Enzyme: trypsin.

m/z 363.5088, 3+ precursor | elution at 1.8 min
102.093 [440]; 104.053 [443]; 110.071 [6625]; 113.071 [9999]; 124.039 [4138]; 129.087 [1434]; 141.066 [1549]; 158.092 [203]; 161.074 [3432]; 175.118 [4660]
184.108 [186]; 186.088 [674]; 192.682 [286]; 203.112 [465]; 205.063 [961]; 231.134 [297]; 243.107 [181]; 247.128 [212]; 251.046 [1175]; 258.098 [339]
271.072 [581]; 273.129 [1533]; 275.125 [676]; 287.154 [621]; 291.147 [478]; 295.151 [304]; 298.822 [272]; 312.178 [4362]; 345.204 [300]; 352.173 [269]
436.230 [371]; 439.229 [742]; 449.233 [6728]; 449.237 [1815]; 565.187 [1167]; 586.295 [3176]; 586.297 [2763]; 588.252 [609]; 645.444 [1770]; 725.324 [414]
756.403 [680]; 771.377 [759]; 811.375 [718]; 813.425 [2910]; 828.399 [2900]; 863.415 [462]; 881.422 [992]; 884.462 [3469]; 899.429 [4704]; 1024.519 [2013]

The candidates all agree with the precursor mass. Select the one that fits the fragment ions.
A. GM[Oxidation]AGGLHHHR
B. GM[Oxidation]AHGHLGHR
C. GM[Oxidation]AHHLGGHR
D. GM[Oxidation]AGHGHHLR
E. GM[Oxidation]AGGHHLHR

Option A, GM[Oxidation]AGGLHHHR.

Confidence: confident
Ion assignments:
110.071,H immonium
175.118,y1
312.178,y2
884.462,y8
586.295,y4
813.425,y7
449.237,y3
141.066,b2-CH4SO
205.063,b2
439.229,b6-CH4SO
756.403,y6
186.088,int. AGG
104.053,M immonium
295.151,y2-NH3
158.092,y1-NH3